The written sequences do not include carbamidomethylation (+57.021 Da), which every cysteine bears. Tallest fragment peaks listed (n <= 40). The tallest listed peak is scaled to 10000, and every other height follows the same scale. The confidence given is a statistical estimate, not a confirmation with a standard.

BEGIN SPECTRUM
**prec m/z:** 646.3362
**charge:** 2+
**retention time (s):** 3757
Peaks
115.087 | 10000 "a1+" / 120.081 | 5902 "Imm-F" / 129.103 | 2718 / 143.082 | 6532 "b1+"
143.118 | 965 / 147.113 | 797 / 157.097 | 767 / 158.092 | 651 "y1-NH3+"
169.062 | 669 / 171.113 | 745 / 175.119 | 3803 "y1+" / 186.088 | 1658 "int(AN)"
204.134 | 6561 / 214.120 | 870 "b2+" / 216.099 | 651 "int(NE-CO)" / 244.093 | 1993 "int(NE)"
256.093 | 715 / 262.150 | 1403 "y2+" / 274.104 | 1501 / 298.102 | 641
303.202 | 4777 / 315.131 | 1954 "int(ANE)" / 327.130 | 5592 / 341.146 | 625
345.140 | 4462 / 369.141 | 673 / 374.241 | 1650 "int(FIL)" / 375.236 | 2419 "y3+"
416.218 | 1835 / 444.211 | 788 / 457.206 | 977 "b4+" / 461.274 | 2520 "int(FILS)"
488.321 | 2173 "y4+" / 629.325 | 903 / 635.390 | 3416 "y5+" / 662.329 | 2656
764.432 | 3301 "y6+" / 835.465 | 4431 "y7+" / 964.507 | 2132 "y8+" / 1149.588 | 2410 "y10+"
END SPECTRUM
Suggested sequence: [Carbamyl]-VANEAEFILSR 99%
Molecular formula: C56H90N16O19 | Calculated monoisotopic mass: 1290.6568 Da | Precursor mass error: +0.8 ppm | Protein: Lipopolysaccharide-responsive and beige-like anchor protein (LRBA, P50851) | Neutral mass: 1290.658 Da | Order not shown by the fragments: none

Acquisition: Sample from Homo sapiens. The sample: material: lung tissue; clinical group: lung squamous cell carcinoma tumor; method: label-free LC-MS/MS, Q Exactive, basic reversed-phase fractionation; fraction: bRPLC fraction 12. Digestion of the proteins employed trypsin. Peptide fragmentation: HCD.